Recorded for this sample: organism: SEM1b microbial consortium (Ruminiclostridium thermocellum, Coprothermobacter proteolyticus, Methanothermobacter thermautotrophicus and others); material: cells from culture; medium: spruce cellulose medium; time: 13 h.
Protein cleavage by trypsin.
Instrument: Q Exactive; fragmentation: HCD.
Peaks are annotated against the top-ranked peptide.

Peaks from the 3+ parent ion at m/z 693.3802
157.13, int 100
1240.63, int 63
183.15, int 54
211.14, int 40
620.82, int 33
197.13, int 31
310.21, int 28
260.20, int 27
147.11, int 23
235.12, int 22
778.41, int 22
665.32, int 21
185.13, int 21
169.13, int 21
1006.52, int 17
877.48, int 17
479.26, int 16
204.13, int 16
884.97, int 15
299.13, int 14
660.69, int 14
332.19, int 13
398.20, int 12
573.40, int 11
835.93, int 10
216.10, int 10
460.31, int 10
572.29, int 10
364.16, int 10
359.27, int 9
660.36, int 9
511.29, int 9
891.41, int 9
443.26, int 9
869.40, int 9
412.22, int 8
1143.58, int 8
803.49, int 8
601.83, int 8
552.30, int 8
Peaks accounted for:
- 147.11: y1
- 204.13: y2
- 332.19: y4
- 479.26: y5
- 665.32: y7
- 778.41: y8
- 877.48: y9
- 1006.52: y10
- 1143.58: y11
- 572.29: y11^2
- 1240.63: y12
- 620.82: y12^2
- 884.97: y17^2
- 660.36: y19^3
- 197.13: b2
- 310.21: b3
- 169.13: a2
- 183.15: int PI-CO
- 211.14: int PI
- 216.10: int NT
- 235.12: int PH
- 364.16: int PHE
- 660.69: y19^3 isotope
Possible sequences:
1. VPIVNTTIPHEVIGEFGAGK (99%)
Modified residues: none; Elemental formula: C95H152N24O28; Precursor error: -1.0 ppm; From protein: Small ribosomal subunit protein uS5 (rpsE, A3DJI9); Neutral mass: 2077.119 Da